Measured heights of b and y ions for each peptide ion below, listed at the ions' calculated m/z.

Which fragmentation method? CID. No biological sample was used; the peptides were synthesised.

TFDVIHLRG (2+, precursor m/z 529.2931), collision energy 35
232.140   7.0 [y2]
241.645   2.0 [y4^2]
249.123   20.0 [b2]
298.187   7.0 [y5^2]
345.224   30.0 [y3]
347.722   6.0 [y6^2]
357.184   3.0 [b6^2]
364.150   56.0 [b3]
405.235   79.0 [y7^2]
463.219   45.0 [b4]
478.769   34.0 [y8^2]
482.283   100.0 [y4]
491.777   43.0 [b8^2]
576.303   13.0 [b5]
595.367   80.0 [y5]
694.436   38.0 [y6]
713.362   21.0 [b6]
809.463   89.0 [y7]
826.446   9.0 [b7]

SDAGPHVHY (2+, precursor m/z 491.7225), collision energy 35
182.081   8.0 [y1]
203.066   7.0 [b2]
274.103   4.0 [b3]
278.137   1.0 [y4^2]
319.140   5.0 [y2]
326.664   9.0 [y5^2]
331.125   4.0 [b4]
355.174   8.0 [y6^2]
390.693   100.0 [y7^2]
401.186   35.0 [b8^2]
418.208   5.0 [y3]
428.178   2.0 [b5]
448.206   9.0 [y8^2]
555.267   4.0 [y4]
565.237   3.0 [b6]
652.320   15.0 [y5]
664.305   4.0 [b7]
709.342   15.0 [y6]
780.379   9.0 [y7]
801.364   11.0 [b8]

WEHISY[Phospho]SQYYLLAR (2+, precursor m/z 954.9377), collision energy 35
359.240   4.0 [y3]
453.188   17.0 [b3]
472.324   8.0 [y4]
566.272   11.0 [b4]
635.388   13.0 [y5]
637.748   1.0 [b9^2]
653.304   5.0 [b5]
797.377   100.0 [y12^2]
798.451   14.0 [y6]
832.363   2.0 [b12^2]
861.898   4.0 [y13^2]
867.882   4.0 [b13^2]
896.334   13.0 [b6]
926.509   13.0 [y7]
983.366   3.0 [b7]
1013.541   18.0 [y8]
1111.424   5.0 [b8]
1256.571   15.0 [y9]
1274.488   6.0 [b9]
1343.603   79.0 [y10]
1437.551   6.0 [b10]
1456.687   27.0 [y11]
1550.635   7.0 [b11]
1593.746   1.0 [y12]
1663.719   7.0 [b12]
1734.756   2.0 [b13]

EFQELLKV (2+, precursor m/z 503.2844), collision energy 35
246.181   100.0 [y2]
277.118   5.3 [b2]
359.265   24.2 [y3]
365.229   4.2 [y6^2]
405.177   3.2 [b3]
438.763   2.1 [y7^2]
444.745   49.5 [b7^2]
472.349   23.2 [y4]
534.219   3.2 [b4]
601.392   21.1 [y5]
647.304   6.3 [b5]
729.451   10.5 [y6]
760.388   37.9 [b6]
888.483   16.8 [b7]

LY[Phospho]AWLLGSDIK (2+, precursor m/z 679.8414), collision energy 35
260.197   13.0 [y2]
357.121   48.0 [b2]
373.226   2.0 [y7^2]
375.224   4.0 [y3]
428.158   36.0 [b3]
462.256   8.0 [y4]
501.785   2.0 [y9^2]
519.277   100.0 [y5]
614.237   47.0 [b4]
623.299   3.0 [y10^2]
632.361   86.0 [y6]
727.321   46.0 [b5]
745.445   68.0 [y7]
840.406   47.0 [b6]
897.427   7.0 [b7]
931.525   43.0 [y8]
984.459   4.0 [b8]
1002.562   81.0 [y9]
1099.486   13.0 [b9]
1212.570   5.0 [b10]
1245.592   7.0 [y10]

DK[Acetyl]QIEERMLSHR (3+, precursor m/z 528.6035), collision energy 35
175.119   3.0 [y1]
286.140   19.0 [b2]
312.178   2.0 [y2]
399.210   13.0 [y3]
400.221   10.0 [y6^2]
414.198   16.0 [b3]
464.743   27.0 [y7^2]
471.238   10.0 [b7^2]
512.294   10.0 [y4]
536.758   1.0 [b8^2]
585.806   41.0 [y9^2]
593.300   2.0 [b9^2]
636.816   2.0 [b10^2]
643.334   4.0 [y5]
649.835   100.0 [y10^2]
656.325   6.0 [b5]
705.346   2.0 [b11^2]
734.888   2.0 [y11^2]

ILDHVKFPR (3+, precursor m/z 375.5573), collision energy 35
175.119   1.0 [y1]
227.175   5.0 [b2]
272.172   1.0 [y2]
323.705   2.0 [y5^2]
353.716   1.0 [b6^2]
392.235   11.0 [y6^2]
419.240   3.0 [y3]
427.250   1.0 [b7^2]
449.748   91.0 [y7^2]
506.290   100.0 [y8^2]
547.335   2.0 [y4]

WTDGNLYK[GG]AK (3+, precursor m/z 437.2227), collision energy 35
147.113   7.3 [y1]
218.150   20.6 [y2]
288.134   10.3 [b2]
312.179   42.6 [y4^2]
368.721   20.6 [y5^2]
403.161   27.9 [b3]
454.253   5.9 [y7^2]
460.288   100.0 [y3]
511.767   27.9 [y8^2]
546.759   14.7 [b8^2]
562.291   26.5 [y9^2]
574.226   42.6 [b5]
582.278   11.8 [b9^2]
623.351   60.3 [y4]
687.310   36.8 [b6]
736.435   2.9 [y5]
850.478   1.5 [y6]

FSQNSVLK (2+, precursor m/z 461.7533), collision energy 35
147.113   14.0 [y1]
235.108   35.0 [b2]
260.197   19.0 [y2]
344.703   19.0 [y6^2]
359.265   5.0 [y3]
363.166   3.0 [b3]
388.219   15.0 [y7^2]
446.297   14.0 [y4]
477.209   3.0 [b4]
560.340   42.0 [y5]
564.241   2.0 [b5]
663.310   8.0 [b6]
688.399   100.0 [y6]
775.431   48.0 [y7]
776.394   31.0 [b7]

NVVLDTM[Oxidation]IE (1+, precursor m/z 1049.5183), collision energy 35
313.187   1.0 [b3]
408.180   1.0 [y3]
426.271   1.0 [b4]
509.228   5.0 [y4]
541.298   2.0 [b5]
624.255   9.0 [y5]
642.346   11.0 [b6]
737.339   23.0 [y6]
789.381   41.0 [b7]
836.407   19.0 [y7]
902.465   100.0 [b8]
935.475   3.0 [y8]

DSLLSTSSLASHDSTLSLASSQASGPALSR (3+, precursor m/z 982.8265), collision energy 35
375.235   6.0 [y3]
543.325   37.0 [y5]
600.346   73.0 [y6]
666.349   2.0 [y14^2]
687.378   53.0 [y7]
722.891   1.0 [y15^2]
751.852   2.0 [b15^2]
758.416   32.0 [y8]
808.394   5.0 [b16^2]
851.910   6.0 [b17^2]
886.474   16.0 [y9]
904.462   1.0 [b9]
908.452   4.0 [b18^2]
942.974   2.0 [y19^2]
943.971   18.0 [b19^2]
973.506   12.0 [y10]
987.487   2.0 [b20^2]
1022.009   9.0 [y21^2]
1031.003   4.0 [b21^2]
1060.538   19.0 [y11]
1062.531   1.0 [b11]
1078.551   1.0 [y22^2]
1095.032   27.0 [b22^2]
1122.067   12.0 [y23^2]
1130.551   89.0 [b23^2]
1131.575   26.0 [y12]
1165.583   46.0 [y24^2]
1174.067   99.0 [b24^2]
1202.577   46.0 [b25^2]
1244.659   1.0 [y13]
1251.104   2.0 [b26^2]
1259.623   1.0 [y26^2]
1286.622   25.0 [b27^2]
1314.617   1.0 [b13]
1331.691   3.0 [y14]
1343.164   100.0 [b28^2]
1386.680   12.0 [b29^2]
1401.649   2.0 [b14]
1502.697   3.0 [b15]
1615.781   12.0 [b16]
1702.813   2.0 [b17]
1815.897   3.0 [b18]
1886.934   3.0 [b19]